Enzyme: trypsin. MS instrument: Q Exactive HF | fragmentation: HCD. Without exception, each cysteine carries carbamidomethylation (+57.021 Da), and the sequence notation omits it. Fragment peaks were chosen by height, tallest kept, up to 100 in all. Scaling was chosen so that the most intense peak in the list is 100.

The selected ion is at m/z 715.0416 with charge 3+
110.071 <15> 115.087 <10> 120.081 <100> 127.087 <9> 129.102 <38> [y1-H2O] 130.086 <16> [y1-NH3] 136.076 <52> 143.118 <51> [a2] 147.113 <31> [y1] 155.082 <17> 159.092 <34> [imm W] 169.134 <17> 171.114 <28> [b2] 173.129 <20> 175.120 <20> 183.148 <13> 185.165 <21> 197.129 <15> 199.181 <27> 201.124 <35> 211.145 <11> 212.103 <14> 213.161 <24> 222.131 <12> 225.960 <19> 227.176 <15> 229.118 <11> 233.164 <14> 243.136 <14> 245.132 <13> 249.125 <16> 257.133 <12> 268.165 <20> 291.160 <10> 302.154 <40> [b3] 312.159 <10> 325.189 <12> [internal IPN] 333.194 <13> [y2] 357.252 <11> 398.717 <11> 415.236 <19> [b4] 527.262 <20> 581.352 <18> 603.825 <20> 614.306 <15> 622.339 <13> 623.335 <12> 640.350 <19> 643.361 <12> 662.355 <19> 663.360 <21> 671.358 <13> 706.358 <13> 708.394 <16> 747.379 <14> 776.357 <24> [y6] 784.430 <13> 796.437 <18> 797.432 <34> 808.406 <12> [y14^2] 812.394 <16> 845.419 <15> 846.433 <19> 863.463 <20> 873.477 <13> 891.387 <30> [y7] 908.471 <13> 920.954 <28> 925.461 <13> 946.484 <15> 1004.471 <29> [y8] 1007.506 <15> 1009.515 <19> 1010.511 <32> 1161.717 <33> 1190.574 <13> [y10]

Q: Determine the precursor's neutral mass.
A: 2142.103 Da, calculated as (m/z − 1.00728) × 3.

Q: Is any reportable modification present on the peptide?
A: No, none to report.

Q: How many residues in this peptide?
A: It has 19 residues.

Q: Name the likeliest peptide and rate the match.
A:
- GIMIIPNLTSVLDEEGQWK	confident, 99%

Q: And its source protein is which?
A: Cytochrome P450 2F2-like (LOC118315599, A0A8D3CZF8), residues 434 to 452; number of other genes with the same peptide: 2.

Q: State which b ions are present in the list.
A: b2, b3 and b4.

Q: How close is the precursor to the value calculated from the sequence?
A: The calculated m/z equals 715.0416; accordingly, the error equals -0.1 ppm.

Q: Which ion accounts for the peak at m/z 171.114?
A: The ion b2 accounts for m/z 171.114: the first 2 residues (GI), charge 1+.